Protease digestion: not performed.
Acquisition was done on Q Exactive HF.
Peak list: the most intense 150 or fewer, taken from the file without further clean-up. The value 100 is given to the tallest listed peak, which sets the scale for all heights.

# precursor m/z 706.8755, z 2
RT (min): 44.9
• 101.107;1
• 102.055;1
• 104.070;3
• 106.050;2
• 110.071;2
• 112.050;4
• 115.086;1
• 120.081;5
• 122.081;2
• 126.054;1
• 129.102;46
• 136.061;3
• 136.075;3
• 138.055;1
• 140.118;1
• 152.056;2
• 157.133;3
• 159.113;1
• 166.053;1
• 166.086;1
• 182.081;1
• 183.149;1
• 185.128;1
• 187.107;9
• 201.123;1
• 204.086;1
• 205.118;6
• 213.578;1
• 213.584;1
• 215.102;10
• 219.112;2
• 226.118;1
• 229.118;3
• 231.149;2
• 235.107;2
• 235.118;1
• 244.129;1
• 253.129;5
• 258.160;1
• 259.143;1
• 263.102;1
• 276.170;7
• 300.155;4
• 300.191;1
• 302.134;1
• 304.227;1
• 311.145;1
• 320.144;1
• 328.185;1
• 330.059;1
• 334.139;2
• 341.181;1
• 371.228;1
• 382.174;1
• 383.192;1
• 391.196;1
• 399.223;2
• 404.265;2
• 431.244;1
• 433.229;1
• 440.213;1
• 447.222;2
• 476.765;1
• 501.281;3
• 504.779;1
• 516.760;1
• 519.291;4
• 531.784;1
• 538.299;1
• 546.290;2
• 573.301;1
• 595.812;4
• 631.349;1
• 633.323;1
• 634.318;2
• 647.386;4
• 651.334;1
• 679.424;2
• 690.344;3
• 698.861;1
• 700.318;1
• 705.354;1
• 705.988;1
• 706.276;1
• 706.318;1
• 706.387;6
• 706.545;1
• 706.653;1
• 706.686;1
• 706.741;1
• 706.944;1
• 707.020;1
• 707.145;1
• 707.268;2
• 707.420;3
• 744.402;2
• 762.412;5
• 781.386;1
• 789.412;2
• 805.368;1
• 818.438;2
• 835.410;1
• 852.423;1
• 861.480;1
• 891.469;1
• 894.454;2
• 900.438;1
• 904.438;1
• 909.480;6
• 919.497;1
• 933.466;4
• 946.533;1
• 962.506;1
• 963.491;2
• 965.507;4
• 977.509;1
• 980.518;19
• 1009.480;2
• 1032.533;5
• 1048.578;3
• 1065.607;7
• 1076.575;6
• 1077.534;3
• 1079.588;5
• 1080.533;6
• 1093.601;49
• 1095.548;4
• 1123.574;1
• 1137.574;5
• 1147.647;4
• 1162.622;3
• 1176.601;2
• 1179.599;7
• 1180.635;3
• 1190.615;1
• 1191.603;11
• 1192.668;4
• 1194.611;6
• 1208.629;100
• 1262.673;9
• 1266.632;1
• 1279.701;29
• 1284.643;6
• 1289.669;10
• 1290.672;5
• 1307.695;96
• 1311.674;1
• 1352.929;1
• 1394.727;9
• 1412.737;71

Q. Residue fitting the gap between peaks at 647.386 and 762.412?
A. The residue matching the gap of 115.026 is aspartate (D), residue mass 115.027.

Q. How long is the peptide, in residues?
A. The peptide is 12 residues long.

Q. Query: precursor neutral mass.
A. In daltons, 1411.736, from (m/z − 1.00728) × 2.

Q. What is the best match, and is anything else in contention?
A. KFKDKDFALDVS
Estimated probability: 0.99

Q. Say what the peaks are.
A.
101.107 a1+
106.050 y1+
120.081 F immonium
157.133 AL-CO internal
185.128 AL internal
187.107 y2-H2O+
201.123 LD-CO internal
205.118 y2+
215.102 DV internal
219.112 FA internal
229.118 LD internal
235.107 DF-CO internal
244.129 KD internal
258.160 b2-H2O+
259.143 b2-NH3+
263.102 DF internal
276.170 b2+
300.155 ALD internal
302.134 y3-H2O+
320.144 y3+
328.185 LDV internal
334.139 DFA internal
391.196 FKD internal
399.223 ALDV internal
404.265 b3+
433.229 y4+
447.222 DFAL internal
501.281 b4-H2O+
519.291 b4+
538.299 b9-H2O++
595.812 b10-H2O++
633.323 y6-H2O+
634.318 y11-NH3++
647.386 b5+
651.334 y6+
744.402 b6-H2O+
762.412 b6+
891.469 b7-H2O+
894.454 y8+
909.480 b7+
962.506 b8-H2O+
963.491 b8-NH3+
980.518 b8+
1009.480 y9+
1065.607 a9+
1076.575 b9-NH3+
1093.601 b9+
1137.574 y10+
1180.635 a10+
1190.615 b10-H2O+
1191.603 b10-NH3+
1208.629 b10+
1266.632 y11-H2O+
1279.701 a11+
1284.643 y11+
1307.695 b11+
1412.737 prec+

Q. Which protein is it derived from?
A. Discoidin domain-containing receptor 2 (DDR2, Q16832, Homo sapiens), residues 587 to 598.